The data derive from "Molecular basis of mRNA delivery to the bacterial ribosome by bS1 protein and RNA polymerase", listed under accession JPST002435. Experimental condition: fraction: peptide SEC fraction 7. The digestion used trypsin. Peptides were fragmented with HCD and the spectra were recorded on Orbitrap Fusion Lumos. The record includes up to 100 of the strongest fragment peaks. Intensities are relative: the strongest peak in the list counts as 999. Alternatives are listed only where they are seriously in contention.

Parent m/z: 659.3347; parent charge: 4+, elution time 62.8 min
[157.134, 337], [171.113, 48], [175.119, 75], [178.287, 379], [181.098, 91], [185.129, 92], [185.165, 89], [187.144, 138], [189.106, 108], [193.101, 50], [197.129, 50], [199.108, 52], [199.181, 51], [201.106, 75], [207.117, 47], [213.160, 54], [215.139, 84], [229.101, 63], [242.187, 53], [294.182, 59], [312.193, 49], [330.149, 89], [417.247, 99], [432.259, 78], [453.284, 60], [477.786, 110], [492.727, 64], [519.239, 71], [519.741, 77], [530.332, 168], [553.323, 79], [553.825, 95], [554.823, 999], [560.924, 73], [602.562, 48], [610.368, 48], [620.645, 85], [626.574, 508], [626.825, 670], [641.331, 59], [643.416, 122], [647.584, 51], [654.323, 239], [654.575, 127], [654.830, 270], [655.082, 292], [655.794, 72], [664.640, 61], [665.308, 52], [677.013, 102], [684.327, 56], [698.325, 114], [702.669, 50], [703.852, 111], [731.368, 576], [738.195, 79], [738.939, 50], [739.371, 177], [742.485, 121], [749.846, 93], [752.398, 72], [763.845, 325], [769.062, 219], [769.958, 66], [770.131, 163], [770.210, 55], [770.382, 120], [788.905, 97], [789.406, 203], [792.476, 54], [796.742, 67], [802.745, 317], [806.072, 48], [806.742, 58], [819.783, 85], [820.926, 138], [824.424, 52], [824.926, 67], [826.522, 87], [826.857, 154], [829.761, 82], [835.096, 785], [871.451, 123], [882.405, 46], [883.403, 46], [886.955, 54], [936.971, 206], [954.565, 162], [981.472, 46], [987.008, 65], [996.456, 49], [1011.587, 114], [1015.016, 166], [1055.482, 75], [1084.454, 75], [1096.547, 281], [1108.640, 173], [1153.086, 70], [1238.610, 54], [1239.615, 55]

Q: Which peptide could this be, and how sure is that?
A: MPTIYGVMTHEEHPGPDVLLLER - near certain

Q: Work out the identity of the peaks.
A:
554.823,y10^2
835.096,y22^3
626.825,y22^4+i
731.368,y19^3
626.574,y22^4
763.845,b13^2
802.745,y21^3
655.082,parent-NH3^4
1096.547,y19^2
654.830,parent-H2O^4
769.062,y20^3
936.971,y16^2
1108.640,y10
530.332,y4
1015.016,y18^2
954.565,y8
820.926,y14^2
187.144,TI-CO internal
871.451,y15^2
643.416,y5
742.485,y6
1011.587,y9
477.786,y8^2
677.013,y18^3
417.247,y3
181.098,PT-H2O internal
330.149,b3
185.165,VL-CO internal
215.139,TI internal
201.106,a2
175.119,y1
560.924,b15^3
752.398,y13^2
1153.086,y20^2
229.101,b2
664.640,b18^3
294.182,PTI-H2O internal
213.160,VL internal
199.108,PT internal
197.129,TI-H2O internal
312.193,PTI internal
996.456,b18^2
171.113,PT-CO internal